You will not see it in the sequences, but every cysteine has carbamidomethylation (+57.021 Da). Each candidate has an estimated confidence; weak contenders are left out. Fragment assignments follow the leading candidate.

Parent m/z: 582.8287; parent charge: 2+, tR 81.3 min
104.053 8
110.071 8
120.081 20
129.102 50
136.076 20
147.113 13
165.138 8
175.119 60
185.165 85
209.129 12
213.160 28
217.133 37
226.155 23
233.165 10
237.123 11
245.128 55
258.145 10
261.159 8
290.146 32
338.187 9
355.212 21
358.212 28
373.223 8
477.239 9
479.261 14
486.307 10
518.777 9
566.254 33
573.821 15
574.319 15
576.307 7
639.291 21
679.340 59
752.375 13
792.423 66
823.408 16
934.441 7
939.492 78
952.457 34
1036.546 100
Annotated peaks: 175.119 [y1], 290.146 [y2], 566.254 [y4], 679.340 [y5], 792.423 [y6], 939.492 [y7], 1036.546 [y8], 518.777 [y8²⁺], 226.155 [b2], 373.223 [b3], 486.307 [b4], 209.129 [b2-NH3], 355.212 [b3-H2O], 573.821 [precursor-H2O²⁺], 217.133 [int. PF-CO], 233.165 [int. FI-CO], 245.128 [int. PF], 261.159 [int. FI], 358.212 [int. PFI], 120.081 [imm(F)], 574.319 [precursor-H2O²⁺ iso1]
Best match: KPFIIFEDR
Reliability: high
Other candidates: -
Formula: C56H85N13O14; Monoisotopic mass: 1163.6339 Da; Bond coverage: 7 of 8; Observed mass: 1163.643 Da; Stretches of unproven order: F6-E7

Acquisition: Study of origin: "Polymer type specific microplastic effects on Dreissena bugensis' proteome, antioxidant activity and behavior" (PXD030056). Biological source: Dreissena rostriformis bugensis. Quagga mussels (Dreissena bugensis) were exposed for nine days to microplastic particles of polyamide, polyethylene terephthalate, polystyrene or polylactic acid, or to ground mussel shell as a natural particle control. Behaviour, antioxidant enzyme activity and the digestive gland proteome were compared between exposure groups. Recorded for this sample: material: digestive gland. The proteins underwent trypsin digestion. Instrument used: Q Exactive HF-X.